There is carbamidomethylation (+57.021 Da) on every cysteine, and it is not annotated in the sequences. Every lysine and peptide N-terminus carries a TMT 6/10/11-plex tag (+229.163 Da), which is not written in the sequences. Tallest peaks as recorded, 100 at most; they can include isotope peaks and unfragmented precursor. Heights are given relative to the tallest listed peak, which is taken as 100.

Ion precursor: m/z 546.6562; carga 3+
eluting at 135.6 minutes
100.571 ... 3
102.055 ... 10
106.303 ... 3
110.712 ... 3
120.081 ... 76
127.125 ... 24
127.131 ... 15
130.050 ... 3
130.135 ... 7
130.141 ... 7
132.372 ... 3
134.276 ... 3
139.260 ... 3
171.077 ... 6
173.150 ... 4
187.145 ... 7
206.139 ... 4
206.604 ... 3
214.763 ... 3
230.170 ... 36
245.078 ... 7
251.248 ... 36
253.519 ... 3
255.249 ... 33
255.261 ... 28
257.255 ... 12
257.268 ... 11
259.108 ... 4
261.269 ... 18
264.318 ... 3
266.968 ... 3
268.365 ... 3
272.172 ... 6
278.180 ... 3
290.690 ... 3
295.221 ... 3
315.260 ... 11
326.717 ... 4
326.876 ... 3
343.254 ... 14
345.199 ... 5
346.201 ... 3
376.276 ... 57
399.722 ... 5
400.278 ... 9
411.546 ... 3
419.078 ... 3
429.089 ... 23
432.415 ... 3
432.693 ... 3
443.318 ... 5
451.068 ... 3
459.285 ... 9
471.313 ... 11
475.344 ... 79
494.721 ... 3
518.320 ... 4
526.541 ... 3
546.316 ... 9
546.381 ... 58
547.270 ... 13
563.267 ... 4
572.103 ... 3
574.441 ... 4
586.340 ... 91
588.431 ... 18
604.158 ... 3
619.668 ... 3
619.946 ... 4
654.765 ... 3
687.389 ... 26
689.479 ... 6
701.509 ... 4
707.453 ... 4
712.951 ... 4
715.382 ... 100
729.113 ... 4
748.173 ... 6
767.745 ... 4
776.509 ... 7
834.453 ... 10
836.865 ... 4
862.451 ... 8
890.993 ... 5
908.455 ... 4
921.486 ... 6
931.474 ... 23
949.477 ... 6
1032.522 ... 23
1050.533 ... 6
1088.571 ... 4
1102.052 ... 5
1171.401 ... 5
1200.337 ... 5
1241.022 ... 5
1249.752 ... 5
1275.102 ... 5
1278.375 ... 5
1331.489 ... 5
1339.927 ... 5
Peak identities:
102.055: immonium E
120.081: immonium F
127.125: reporter ion
127.131: reporter ion
130.135: reporter ion
130.141: reporter ion
230.170: cleaved tag
245.078: int DE
315.260: a1+
343.254: b1+
376.276: y1+
400.278: b2+
443.318: a3+
471.313: b3+
475.344: y2+
586.340: b4+
588.431: y3+
687.389: a5+
689.479: y4+
715.382: b5+
776.509: y5+
834.453: a6+
862.451: b6+
921.486: a7+
931.474: b7-H2O+
949.477: b7+
1032.522: b8-H2O+
1050.533: b8+
Candidate peptides:
  IGADEFSTLVK (99%)
Chemical formula: C69[13C]8H126N14[15N]2O22
Precursor error: +1.6 ppm
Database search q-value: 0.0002
Protein: Parvalbumin (A0A3Q2E620)
Protein positions: 96-106
Organism: Cyprinodon variegatus
Measured neutral mass: 1636.947 Da

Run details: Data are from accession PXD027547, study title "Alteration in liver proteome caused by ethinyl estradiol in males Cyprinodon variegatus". Taxonomy: Cyprinodon variegatus. The sample: run type: fraction series; material: liver; sex: male; TMT mix: 5 ethinyl estradiol 100 ng/L pools and 5 solvent control (DMSO) pools; time: 7 days exposure. The protein sample was treated with trypsin for digestion. The instrument in this experiment was LTQ Orbitrap Elite.